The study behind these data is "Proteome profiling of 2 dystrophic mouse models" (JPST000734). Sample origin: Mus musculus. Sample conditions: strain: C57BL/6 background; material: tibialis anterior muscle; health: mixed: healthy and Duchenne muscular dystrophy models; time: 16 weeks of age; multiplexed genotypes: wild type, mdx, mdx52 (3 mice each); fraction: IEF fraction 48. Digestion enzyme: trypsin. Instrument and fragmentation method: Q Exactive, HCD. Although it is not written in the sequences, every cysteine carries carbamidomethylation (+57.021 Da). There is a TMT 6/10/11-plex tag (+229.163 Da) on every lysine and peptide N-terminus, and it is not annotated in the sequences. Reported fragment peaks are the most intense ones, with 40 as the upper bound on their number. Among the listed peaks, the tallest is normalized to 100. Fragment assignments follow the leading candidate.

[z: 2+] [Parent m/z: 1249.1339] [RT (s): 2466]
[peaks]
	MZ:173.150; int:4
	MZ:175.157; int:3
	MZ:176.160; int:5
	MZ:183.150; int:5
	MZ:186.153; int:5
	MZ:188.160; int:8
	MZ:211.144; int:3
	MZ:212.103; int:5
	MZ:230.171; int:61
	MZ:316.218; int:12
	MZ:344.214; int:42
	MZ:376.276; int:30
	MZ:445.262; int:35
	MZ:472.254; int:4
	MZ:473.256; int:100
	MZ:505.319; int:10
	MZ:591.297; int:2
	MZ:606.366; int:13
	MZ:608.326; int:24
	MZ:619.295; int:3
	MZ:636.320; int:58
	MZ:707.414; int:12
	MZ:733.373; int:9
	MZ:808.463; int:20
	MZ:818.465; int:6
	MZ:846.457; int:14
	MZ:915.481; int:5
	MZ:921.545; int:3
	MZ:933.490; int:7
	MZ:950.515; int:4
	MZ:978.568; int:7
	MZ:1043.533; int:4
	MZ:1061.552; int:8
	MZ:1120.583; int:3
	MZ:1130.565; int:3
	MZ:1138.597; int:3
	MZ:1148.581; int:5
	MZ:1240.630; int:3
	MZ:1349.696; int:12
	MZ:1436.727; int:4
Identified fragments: y1 +K 376.276 | y2 +E 505.319 | y3 +T 606.366 | y4 +T 707.414 | y5 +T 808.463 | y6 +I 921.545 | y7 +G 978.568 | y8 +C 1138.597 | y10 +PN 1349.696 | y11 +S 1436.727 | b1 +N 344.214 | b2 +E 473.256 | b3 +Y 636.320 | b4 +P 733.373 | b5 +L 846.457 | b6 +S 933.490 | b7 +Q 1061.552 | b8 +S 1148.581 | y8-H2O 1120.583 | b3-NH3 619.295 | b6-H2O 915.481 | b7-H2O 1043.533 | b8-H2O 1130.565 | a1 316.218 | a2 445.262 | a3 608.326 | a5 818.465 | precursor-NH3(2+) 1240.630 | PL-CO internal 183.150 | PL internal 211.144 | PN internal 212.103 | cleaved tag 230.171
Possible identities: {"NEYPLSQSPNCGITTTEK": 0.99}
Molecular formula: C101[13C]8H175N25[15N]2O37S
Precursor mass error: -1.6 ppm
Matched intensity: 94%
Backbone bonds with an ion: 16 of 17
Source protein: Titin (Ttn, A2ASS6)
Location: 7851-7868
Species: Mus musculus
Precursor neutral mass: 2496.253 Da
Residues the ladder does not order: P9-N10